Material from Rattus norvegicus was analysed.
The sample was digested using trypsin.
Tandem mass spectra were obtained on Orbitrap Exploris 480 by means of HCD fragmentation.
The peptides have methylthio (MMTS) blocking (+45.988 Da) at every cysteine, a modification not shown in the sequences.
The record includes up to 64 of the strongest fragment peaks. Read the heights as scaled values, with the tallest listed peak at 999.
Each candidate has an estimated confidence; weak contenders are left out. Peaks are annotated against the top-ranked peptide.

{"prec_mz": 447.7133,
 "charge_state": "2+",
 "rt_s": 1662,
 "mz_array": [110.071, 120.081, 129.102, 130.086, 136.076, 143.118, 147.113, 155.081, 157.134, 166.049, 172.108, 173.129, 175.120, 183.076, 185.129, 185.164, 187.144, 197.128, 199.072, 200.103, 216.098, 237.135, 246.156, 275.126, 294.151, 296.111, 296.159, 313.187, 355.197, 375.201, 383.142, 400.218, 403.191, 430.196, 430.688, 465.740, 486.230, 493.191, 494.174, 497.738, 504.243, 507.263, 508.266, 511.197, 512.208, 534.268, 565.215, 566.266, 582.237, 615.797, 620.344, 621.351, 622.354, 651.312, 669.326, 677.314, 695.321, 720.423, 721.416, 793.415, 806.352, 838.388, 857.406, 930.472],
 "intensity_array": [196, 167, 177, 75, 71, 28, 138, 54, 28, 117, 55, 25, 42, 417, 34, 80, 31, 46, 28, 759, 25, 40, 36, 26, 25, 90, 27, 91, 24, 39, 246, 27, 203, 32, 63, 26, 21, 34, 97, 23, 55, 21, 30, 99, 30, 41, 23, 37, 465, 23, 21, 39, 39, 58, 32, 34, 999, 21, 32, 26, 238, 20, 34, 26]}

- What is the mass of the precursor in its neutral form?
  893.412 Da [(m/z − 1.00728) × 2].

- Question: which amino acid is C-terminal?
  Lysine [K].

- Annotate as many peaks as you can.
  147.113 (y1), 296.111 (y2), 383.142 (y3), 511.197 (y4), 582.237 (y5), 695.321 (y6), 200.103 (b2), 313.187 (b3), 129.102 (y1-H2O), 130.086 (y1-NH3), 493.191 (y4-H2O), 494.174 (y4-NH3), 565.215 (y5-NH3), 677.314 (y6-H2O), 806.352 (y7-NH3), 403.191 (y7-H2O++), 183.076 (b2-NH3), 296.159 (b3-NH3), 172.108 (a2), 157.134 (int(LA-CO)), 185.129 (int(LA)), 216.098 (int(QS)), 400.218 (int(LAQS))

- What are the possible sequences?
  AQLAQSCK, very high, 99%

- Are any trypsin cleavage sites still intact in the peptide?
  No missed sites.

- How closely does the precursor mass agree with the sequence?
  The m/z calculates to 447.7122, so the error is +2.4 ppm.

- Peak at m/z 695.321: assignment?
  m/z 695.321 is y6: the last 6 residues (LAQSCK), charge 1+.